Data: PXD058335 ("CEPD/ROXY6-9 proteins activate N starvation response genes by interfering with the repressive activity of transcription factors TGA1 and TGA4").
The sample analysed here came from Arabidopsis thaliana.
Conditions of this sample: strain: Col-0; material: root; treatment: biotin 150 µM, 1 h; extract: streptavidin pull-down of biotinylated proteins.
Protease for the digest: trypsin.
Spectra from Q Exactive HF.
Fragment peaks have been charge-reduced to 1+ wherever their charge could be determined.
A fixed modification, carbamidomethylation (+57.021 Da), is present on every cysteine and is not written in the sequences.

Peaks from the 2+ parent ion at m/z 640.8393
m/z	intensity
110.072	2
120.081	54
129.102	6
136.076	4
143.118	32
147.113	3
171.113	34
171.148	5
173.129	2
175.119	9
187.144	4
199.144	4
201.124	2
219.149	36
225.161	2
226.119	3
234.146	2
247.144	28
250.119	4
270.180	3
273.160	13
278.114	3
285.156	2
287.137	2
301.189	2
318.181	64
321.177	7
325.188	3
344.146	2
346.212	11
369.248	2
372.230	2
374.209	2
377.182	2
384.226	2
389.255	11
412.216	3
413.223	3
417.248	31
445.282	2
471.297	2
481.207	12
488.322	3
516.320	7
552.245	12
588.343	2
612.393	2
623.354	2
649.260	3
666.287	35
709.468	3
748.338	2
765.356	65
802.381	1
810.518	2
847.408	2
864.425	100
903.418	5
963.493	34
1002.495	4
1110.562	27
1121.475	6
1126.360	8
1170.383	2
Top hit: AVFVVVNACSSK 99%
Mods: only the fixed ones
Chemical formula: C56H93N15O17S
Mass error: +3.6 ppm
Intensity explained: 85%
Backbone bonds with an ion: 10 of 11
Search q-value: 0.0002
Measured neutral mass: 1279.664 Da
Stretches of unproven order: A1-V2
Ion assignments:
| m/z | ion |
|---|---|
| 120.08 | imm. F |
| 129.10 | y1-H2O |
| 143.12 | a2 |
| 147.11 | y1 |
| 171.11 | b2 |
| 171.15 | internal-VV-CO |
| 199.14 | internal-VV |
| 219.15 | internal-VF-CO |
| 234.15 | y2 |
| 247.14 | internal-VF |
| 285.16 | internal-VNA |
| 318.18 | b3 |
| 321.18 | y3 |
| 346.21 | internal-VFV |
| 384.23 | internal-VVNA |
| 389.26 | a4 |
| 417.25 | b4 |
| 445.28 | internal-VFVV |
| 481.21 | y4 |
| 488.32 | a5 |
| 516.32 | b5 |
| 552.25 | y5 |
| 649.26 | y6-NH3 |
| 666.29 | y6 |
| 765.36 | y7 |
| 864.43 | y8 |
| 963.49 | y9 |
| 1110.56 | y10 |